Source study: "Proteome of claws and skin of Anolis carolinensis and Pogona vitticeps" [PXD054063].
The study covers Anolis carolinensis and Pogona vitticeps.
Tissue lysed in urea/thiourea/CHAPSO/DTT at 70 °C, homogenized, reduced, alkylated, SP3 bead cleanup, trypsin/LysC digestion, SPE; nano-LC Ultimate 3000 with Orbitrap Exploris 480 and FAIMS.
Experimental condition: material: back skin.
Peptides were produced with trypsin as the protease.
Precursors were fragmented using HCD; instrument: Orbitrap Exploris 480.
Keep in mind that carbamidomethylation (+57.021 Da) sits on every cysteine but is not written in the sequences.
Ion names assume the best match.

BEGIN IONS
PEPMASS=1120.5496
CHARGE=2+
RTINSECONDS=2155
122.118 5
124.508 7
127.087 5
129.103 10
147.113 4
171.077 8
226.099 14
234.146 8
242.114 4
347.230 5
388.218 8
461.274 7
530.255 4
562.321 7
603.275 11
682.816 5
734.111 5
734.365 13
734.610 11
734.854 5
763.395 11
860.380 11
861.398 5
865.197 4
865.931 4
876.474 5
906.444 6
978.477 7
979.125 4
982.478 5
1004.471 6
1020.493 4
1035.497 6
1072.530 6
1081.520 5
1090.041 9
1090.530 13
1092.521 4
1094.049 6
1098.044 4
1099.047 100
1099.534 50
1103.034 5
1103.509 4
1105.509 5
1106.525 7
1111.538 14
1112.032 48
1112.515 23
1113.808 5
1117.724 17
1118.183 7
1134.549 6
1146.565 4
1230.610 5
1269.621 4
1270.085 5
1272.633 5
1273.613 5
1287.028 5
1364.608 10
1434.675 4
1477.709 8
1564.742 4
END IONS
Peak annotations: 129.103 [y1-H2O] | 147.113 [y1] | 234.146 [y2] | 347.230 [y3] | 461.274 [y4] | 562.321 [b4] | 682.816 [b11++] | 763.395 [y7] | 876.474 [y8] | 906.444 [b7] | 1035.497 [b8] | 1106.525 [b9] | 1111.538 [precursor-H2O++] | 1112.032 [precursor-NH3++] | 1134.549 [y10] | 1364.608 [b11] | 1477.709 [b12] | 1564.742 [b13]
First choice: AYK(carb)RQSEEAEELSNTNLSK (0.75); else (carb)-AYKRQSEEAEELSNTNLSK (0.10)
The doubt is over which residue is modified.